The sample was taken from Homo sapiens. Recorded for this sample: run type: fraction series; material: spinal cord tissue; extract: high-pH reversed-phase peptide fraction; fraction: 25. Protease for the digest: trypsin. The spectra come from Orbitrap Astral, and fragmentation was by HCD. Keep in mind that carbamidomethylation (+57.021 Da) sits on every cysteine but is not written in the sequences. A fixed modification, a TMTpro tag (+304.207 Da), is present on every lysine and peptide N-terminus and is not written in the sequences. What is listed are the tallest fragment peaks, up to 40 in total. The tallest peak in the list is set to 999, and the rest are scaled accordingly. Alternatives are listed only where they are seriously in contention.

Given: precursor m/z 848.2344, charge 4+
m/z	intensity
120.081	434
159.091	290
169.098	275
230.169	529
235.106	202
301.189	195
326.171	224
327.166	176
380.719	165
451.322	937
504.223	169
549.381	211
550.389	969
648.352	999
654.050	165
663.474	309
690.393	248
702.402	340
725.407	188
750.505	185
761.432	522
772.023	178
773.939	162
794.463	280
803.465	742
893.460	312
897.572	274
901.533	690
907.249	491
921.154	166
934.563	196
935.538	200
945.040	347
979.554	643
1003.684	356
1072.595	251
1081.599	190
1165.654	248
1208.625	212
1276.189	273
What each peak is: y1 at 451.322 | y2 at 550.389 | y3 at 663.474 | y4 at 750.505 | y5 at 897.572 | b3 at 648.352 | b4 at 761.432 | b9(2+) at 803.465 | b11(2+) at 901.533 | b12(2+) at 945.040 | b14(2+) at 1081.599 | b16(2+) at 1165.654 | b9-18(2+) at 794.463 | b13-18(2+) at 979.554 | b14-18(2+) at 1072.595 | internal PA at 169.098 | internal AY at 235.106 | internal PLD at 326.171 | imm(F) at 120.081 | imm(W) at 159.091
Peptide candidates:
1. DVEIPLDSKPVSSWPAYFSIVK	99%
Mods: only the fixed ones
Mass error: -0.6 ppm
Backbone bonds with an ion: 12 of 21
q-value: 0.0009
Source protein: Laminin subunit alpha-4 (LAMA4, Q16363)
Residues: 914-935
Species: Homo sapiens